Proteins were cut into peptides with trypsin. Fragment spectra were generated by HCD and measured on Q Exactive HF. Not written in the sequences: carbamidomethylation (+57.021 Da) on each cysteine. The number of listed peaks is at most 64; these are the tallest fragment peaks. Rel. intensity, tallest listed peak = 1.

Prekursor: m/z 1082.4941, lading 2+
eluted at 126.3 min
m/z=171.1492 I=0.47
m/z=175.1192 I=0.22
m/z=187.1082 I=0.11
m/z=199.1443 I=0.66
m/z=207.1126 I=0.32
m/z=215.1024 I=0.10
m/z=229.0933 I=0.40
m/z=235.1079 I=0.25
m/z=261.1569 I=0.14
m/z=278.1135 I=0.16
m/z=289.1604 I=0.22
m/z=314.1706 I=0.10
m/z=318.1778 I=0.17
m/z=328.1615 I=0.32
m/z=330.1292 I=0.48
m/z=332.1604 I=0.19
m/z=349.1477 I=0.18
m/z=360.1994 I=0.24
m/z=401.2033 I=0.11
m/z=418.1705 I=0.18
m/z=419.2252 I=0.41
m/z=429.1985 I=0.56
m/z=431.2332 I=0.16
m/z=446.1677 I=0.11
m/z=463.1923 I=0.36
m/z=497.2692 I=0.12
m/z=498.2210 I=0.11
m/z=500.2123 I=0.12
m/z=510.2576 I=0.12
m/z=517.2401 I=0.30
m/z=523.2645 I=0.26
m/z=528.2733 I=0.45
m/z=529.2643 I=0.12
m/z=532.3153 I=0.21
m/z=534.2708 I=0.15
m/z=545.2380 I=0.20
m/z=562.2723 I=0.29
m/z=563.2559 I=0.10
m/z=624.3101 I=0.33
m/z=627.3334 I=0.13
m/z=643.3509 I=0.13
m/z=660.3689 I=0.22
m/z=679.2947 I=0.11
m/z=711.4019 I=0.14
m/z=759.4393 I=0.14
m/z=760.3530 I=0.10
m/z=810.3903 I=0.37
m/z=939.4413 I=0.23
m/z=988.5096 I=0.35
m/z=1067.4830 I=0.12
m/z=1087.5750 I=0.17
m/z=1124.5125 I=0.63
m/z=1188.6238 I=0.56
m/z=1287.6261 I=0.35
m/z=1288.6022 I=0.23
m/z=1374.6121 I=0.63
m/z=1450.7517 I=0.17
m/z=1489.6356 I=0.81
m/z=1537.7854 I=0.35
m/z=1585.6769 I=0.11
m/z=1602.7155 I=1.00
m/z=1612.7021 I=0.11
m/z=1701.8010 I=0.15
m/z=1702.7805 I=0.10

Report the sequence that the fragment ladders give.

The precursor ion at m/z 1082.4941 carries charge 2+, so its neutral mass is 2162.974 Da.

y series, reading in from the C-terminus, initial value water plus a proton (19.018):
y1 175.1192: +156.1014 = R
y2 289.1604: +114.0412 = N
y3 360.1994: +71.0390 = A
y4 523.2645: +163.0651 = Y
y5 624.3101: +101.0456 = T
y6 810.3903: +186.0802 = W
y7 939.4413: +129.0510 = E
y8 1067.4830: +128.0417 = Q
y9 1124.5125: +57.0295 = G
y11 1374.6121: +250.0996 = a gap that could be S + Y
y12 1489.6356: +115.0235 = D
y13 1602.7155: +113.0799 = L/I
y14 1701.8010: +99.0855 = V
From the last y ion to the whole peptide (MH+): 462.18 = an open gap

b series, N-terminal end first, starting from the mass of a proton (1.007):
b2 235.1079: +234.1006 = a gap that could be A + Y, or F + S, or H + P
b3 349.1477: +114.0398 = N
b4 463.1923: +114.0446 = N
b5 562.2723: +99.0800 = V

These singly charged ions give only part of the sequence: (234.1006 Da)NNVLD(250.0996 Da)GQEWTYANR. L = Leu or Ile.

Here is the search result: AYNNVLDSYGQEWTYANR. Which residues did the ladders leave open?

AY weighs 234.100, for the gap of 234.1006.
SY weighs 250.095, for the gap of 250.0996.
Whole peptide: calculated 2162.966 Da, measured 2162.974.

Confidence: 99%
Interpreted peaks:
y1	175.1192
a2	207.1126
NN internal	229.0933
b2	235.1079
YN internal	278.1135
y2	289.1604
NNV internal	328.1615
b3	349.1477
y3	360.1994
b4-NH3	446.1677
b4	463.1923
y4	523.2645
a5	534.2708
b5-NH3	545.2380
b5	562.2723
y5	624.3101
y11-NH3²⁺	679.2947
y6	810.3903
y7	939.4413
y8	1067.4830
y9	1124.5125
y11	1374.6121
y12	1489.6356
y13-NH3	1585.6769
y13	1602.7155
y14	1701.8010
Likely interfering peptide: VVVDDVSYVTVNDVQITGNK, charge 2, m/z 1082.57; its peaks: b2 199.1443, y2 261.1569, y3 318.1778, y4 419.2252, b6 627.3334, y6 660.3689, y7 759.4393, y9 988.5096, y10 1087.5750, y11 1188.6238, y13 1450.7517, y14 1537.7854